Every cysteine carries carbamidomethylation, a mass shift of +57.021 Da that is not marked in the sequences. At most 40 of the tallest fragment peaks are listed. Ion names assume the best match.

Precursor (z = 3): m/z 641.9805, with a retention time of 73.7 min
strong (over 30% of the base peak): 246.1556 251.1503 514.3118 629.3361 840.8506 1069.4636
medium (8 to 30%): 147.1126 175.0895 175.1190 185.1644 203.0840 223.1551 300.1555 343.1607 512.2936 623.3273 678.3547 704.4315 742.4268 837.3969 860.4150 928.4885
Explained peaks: 147.1126 y1, 223.1551 a2, 251.1503 b2, 300.1555 internal VAE, 343.1607 internal LDGG, 514.3118 y5, 629.3361 y6, 678.3547 b7, 742.4268 y7, 837.3969 y17^2, 928.4885 y9
Matches: {"HLAGVAEASCGELDGGRPK": 0.90}
Chemical formula: C79H130N26O28S | Backbone bonds with an ion: 7 of 18 | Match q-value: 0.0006 | Taxon: Pseudomonas putida | Precursor neutral mass: 1922.920 Da | Order not fixed by the main ion series: H1-L2, A3-E7, A8-C10, G11-E12, G15-P18

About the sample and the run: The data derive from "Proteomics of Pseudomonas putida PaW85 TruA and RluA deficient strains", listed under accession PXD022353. This sample is of Pseudomonas putida KT2440 origin. Recorded for this sample: strain: PaW85 (KT2440 isogenic); material: whole cells; genotype: truA deletion; medium: M9 glucose + casamino acids; time: mid-log phase. The protease used was trypsin. The peptides were measured on LTQ Orbitrap XL.